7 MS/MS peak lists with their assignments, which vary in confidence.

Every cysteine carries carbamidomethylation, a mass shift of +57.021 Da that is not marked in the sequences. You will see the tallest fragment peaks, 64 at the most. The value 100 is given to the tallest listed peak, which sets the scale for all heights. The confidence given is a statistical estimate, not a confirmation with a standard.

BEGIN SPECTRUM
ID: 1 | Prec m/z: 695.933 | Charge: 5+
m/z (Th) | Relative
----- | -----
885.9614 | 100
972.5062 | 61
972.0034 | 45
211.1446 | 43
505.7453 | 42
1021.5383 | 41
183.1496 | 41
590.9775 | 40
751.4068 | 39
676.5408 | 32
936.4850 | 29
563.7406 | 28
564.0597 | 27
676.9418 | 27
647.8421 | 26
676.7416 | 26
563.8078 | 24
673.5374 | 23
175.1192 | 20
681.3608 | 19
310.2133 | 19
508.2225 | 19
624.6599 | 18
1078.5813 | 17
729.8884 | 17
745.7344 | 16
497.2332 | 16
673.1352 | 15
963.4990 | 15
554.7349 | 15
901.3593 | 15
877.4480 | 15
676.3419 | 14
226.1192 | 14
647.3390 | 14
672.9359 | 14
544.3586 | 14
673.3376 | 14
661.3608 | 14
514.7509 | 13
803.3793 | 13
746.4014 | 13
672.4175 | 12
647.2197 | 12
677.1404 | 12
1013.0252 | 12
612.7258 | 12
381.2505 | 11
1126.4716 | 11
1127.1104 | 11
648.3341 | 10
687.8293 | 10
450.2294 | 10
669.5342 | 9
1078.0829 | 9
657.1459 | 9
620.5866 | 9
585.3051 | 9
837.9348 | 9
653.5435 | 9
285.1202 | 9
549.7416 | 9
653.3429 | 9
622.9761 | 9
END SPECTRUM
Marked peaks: none made
Call: none found

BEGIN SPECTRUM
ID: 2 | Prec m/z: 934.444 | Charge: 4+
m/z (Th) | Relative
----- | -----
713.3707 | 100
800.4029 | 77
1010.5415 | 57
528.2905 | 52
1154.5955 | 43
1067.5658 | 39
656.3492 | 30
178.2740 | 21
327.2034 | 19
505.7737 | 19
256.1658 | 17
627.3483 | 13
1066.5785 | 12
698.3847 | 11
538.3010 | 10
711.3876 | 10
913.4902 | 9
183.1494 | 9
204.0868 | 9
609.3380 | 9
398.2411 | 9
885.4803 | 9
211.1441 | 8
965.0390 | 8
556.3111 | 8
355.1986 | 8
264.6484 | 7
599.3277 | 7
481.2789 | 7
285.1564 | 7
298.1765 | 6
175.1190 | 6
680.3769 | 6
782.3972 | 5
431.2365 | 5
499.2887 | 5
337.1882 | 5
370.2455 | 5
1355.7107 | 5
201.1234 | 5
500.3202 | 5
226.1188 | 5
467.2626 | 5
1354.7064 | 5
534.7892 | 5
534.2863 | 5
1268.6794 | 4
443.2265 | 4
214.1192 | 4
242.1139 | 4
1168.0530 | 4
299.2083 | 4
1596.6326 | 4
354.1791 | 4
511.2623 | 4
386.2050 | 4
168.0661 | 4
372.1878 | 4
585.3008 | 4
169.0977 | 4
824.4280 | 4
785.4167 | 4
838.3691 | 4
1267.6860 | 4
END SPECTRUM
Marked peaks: none made
Call: no reliable match

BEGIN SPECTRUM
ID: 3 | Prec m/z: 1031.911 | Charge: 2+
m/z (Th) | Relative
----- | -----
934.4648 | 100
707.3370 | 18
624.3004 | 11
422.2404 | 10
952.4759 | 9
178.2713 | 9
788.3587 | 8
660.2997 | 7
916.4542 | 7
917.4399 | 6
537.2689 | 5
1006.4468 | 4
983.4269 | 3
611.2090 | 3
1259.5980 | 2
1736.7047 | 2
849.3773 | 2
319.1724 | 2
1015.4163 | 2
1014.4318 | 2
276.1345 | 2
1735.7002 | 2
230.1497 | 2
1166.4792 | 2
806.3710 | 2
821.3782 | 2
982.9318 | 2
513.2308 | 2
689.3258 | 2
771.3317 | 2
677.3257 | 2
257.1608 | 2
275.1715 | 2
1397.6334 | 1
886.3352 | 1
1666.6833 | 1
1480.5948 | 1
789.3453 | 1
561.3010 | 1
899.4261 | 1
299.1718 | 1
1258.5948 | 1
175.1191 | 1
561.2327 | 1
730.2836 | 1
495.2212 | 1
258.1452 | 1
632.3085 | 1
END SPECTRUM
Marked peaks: none made
Call: no confident match

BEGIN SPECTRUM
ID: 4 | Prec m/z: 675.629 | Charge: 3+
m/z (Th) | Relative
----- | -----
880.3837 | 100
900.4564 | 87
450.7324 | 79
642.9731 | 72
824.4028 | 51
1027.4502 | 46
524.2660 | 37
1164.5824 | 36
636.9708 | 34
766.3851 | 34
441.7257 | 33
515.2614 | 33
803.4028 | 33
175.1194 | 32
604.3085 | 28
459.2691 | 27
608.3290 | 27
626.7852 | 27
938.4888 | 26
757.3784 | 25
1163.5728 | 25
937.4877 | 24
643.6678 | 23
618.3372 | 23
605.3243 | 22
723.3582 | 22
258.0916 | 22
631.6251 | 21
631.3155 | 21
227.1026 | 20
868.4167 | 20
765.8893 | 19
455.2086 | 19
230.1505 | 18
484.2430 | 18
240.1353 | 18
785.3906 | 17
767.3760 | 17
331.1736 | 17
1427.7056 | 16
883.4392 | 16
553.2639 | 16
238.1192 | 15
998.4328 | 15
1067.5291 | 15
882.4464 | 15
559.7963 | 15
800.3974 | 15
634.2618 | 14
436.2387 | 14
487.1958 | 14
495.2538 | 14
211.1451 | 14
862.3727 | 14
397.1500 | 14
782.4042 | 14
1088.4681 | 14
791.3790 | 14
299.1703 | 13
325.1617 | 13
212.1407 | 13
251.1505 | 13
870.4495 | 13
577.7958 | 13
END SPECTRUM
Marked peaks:
mz,ion
175.12,y1
212.14,b2-18
227.10,internal PE
230.15,b2
299.17,b3-98
331.17,y3-98
397.15,b3
450.73,y8-98^2+
459.27,y4-98
484.24,internal PASLD
524.27,y9-98^2+
631.32,internal PASLDF
634.26,b6-18
642.97,precursor-98^3+
765.89,y14-98^2+
766.39,y14-98^2+ isotope
782.40,b8-98
803.40,y7-98
862.37,b8-18
880.38,b8
900.46,y8-98
998.43,y8
1027.45,b9
Call: KTS(+79.97)PASLDFPESQKSS(+79.97)R [50%]; KTS(+79.97)PASLDFPESQKS(+79.97)SR [40%]

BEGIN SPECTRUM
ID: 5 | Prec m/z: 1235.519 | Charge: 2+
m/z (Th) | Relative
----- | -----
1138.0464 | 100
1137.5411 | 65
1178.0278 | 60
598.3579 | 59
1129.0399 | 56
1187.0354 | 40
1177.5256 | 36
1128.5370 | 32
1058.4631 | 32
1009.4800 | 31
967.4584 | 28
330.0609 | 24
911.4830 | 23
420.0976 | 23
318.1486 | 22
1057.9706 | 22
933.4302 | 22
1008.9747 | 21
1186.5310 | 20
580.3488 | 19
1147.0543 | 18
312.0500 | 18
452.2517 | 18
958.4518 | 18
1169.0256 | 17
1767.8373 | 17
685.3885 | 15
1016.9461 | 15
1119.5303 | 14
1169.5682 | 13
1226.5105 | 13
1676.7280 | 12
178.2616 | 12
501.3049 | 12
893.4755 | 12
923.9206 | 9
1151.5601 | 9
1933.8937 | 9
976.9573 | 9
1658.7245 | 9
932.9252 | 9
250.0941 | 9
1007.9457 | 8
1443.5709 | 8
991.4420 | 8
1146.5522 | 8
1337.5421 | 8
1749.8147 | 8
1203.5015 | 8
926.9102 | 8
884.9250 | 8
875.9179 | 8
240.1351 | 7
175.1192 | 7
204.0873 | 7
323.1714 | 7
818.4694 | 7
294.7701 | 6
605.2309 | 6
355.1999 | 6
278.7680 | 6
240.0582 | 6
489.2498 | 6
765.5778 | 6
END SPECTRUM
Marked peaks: none made
Call: not identified

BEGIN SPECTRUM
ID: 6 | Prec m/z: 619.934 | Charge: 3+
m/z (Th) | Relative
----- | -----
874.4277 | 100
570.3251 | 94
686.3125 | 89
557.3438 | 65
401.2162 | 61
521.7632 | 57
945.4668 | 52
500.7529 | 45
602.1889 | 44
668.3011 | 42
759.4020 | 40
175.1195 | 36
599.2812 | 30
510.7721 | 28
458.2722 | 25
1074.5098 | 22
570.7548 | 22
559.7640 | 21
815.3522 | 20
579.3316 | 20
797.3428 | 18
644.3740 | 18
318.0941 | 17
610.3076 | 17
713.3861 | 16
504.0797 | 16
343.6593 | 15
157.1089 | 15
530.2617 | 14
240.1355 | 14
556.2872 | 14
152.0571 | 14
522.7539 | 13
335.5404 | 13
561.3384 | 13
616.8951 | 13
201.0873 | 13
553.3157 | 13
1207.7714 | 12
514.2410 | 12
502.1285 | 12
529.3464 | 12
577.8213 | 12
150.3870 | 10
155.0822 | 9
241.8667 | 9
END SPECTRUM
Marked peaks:
mz,ion
157.11,y1-18
175.12,y1
201.09,internal AE
318.09,internal SDD
343.66,y6-98^2+
401.22,y3
458.27,b4
529.35,a5
530.26,y4
557.34,b5
599.28,y5-98
644.37,b6
686.31,y6-98
759.40,b7
815.35,y7-98
874.43,b8
945.47,b9
1074.51,b10
Call: RSLTVSDDAESS(+79.97)EPER [95%]; RSLTVSDDAES(+79.97)SEPER [5%]

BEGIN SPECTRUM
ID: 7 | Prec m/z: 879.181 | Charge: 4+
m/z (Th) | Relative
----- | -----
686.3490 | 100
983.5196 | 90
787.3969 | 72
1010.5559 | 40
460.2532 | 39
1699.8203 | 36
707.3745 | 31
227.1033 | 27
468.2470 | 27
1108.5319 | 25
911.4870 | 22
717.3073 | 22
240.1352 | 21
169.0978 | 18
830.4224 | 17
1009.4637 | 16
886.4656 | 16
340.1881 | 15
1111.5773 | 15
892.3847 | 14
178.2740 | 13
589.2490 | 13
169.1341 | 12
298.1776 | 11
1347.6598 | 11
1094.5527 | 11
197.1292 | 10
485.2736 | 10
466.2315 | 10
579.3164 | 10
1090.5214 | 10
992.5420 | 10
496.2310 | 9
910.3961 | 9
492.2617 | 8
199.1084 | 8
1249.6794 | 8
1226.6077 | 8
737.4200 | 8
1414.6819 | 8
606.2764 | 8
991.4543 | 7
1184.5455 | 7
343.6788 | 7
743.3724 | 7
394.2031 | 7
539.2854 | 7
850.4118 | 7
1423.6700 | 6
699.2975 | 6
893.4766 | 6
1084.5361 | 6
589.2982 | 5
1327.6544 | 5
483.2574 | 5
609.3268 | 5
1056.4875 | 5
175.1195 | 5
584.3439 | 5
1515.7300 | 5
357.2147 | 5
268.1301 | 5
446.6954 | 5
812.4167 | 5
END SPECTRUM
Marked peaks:
mz,ion
169.10,internal PA
169.13,internal VP-28
175.12,y1
197.13,internal VP
199.11,internal TP
227.10,internal PE
240.14,internal PAA
298.18,internal PVT
340.19,internal PEL
343.68,y6^2+
394.20,y7^2+
446.70,b8-18^2+
460.25,y4
466.23,internal PAAPE
468.25,internal PELQ
483.26,y9-18^2+
485.27,b5-98
492.26,y9^2+
496.23,b9-18^2+
579.32,internal PAAPEL
589.25,internal PSTSTD
589.30,y5
686.35,y6
787.40,y7
812.42,b8-98
850.41,y16^2+
886.47,y8
892.38,b8-18
910.40,b8
911.49,b9-98
983.52,y9
991.45,b9-18
1009.46,b9
1010.56,b10-98
1090.52,b10-18
1094.55,y10-17
1108.53,b10
1111.58,y10
1226.61,y11
1249.68,b13-98
1327.65,y12
1347.66,b13
1414.68,y13
1515.73,y14
1699.82,y16
Call: SSVKT(+79.97)PETVVPAAPELQPSTSTDQPVTPEPTSR [60%]; SS(+79.97)VKTPETVVPAAPELQPSTSTDQPVTPEPTSR [25%]; S(+79.97)SVKTPETVVPAAPELQPSTSTDQPVTPEPTSR [10%]

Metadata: Species in the dataset: Saccharomyces cerevisiae and Homo sapiens. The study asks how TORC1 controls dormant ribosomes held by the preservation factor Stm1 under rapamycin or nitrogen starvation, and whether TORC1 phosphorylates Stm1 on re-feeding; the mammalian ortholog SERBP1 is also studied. The measurements were made on Orbitrap Fusion Lumos.